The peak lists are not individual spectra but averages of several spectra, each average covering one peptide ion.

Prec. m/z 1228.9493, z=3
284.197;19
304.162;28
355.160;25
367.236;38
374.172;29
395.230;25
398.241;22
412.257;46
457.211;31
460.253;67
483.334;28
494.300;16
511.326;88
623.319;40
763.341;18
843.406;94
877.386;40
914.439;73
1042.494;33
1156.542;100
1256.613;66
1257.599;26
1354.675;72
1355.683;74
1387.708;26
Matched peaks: 304.162: y2 | 460.253: y4 | 623.319: y5 | 843.406: y7 | 914.439: y8 | 1042.494: y9 | 1156.542: y10 | 1354.675: y12 | 412.257: b4 | 511.326: b5 | 395.230: b4-NH3 | 494.300: b5-NH3 | 483.334: a5 | 284.197: LGL internal | 355.160: PQE internal | 367.236: GLVP internal | 374.172: PFE internal | 1355.683: y12+i
Interpretation: QLGLVPQEFN(deam)FNPFETVQQIVVNQAGYYGVER, probability 40%; alternatively QLGLVPQEFNFN(deam)PFETVQQIVVNQAGYYGVER, probability 30%; alternatively QLGLVPQEFNFNPFETVQQIVVN(deam)QAGYYGVER, probability 20%
These differ only in where the modification sits.
From protein: Uncharacterized ABC transporter ATP-binding protein YadG (yadG, P36879)
Location: 79-110
Organism: Escherichia coli

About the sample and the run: The sample under study is from Escherichia coli. Fragmentation technique: HCD.